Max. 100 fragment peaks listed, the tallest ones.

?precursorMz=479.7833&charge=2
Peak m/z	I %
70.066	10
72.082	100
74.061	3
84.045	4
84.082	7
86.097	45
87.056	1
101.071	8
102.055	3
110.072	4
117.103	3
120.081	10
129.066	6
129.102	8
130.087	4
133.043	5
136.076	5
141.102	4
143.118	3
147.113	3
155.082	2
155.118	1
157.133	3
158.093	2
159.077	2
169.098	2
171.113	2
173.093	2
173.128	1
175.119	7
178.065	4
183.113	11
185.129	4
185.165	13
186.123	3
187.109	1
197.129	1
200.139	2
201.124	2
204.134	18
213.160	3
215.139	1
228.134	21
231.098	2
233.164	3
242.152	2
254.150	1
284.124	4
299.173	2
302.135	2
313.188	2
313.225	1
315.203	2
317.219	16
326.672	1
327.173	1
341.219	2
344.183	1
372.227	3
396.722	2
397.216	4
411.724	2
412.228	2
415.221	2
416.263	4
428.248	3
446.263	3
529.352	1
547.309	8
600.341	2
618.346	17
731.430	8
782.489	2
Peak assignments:
204.13,y1
317.22,y2
446.26,y3
547.31,y4
618.35,y5
731.43,y6
129.07,b2
228.13,b3
341.22,b4
186.12,y1-H2O
187.11,y1-NH3
428.25,y3-H2O
600.34,y5-H2O
101.07,a2
200.14,a3
313.23,a4
143.12,internal AV-CO
155.08,internal AT-H2O
157.13,internal IA-CO
171.11,internal AV
173.09,internal AT
185.13,internal IA
185.17,internal VI-CO
213.16,internal VI
231.10,internal TE
284.12,internal ATE-H2O
302.14,internal ATE
344.18,internal TEL
415.22,internal IATE
72.08,Imm-V
74.06,Imm-T
84.05,Imm-E-H2O
86.10,Imm-L/I
102.06,Imm-E
Interpretation: GAVIATELK(+57.02) 70%

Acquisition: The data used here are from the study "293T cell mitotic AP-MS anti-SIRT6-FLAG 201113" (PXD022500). The sample material stems from Homo sapiens. Protein digestion was performed with trypsin. The instrument was Q Exactive HF, and the fragmentation method was HCD.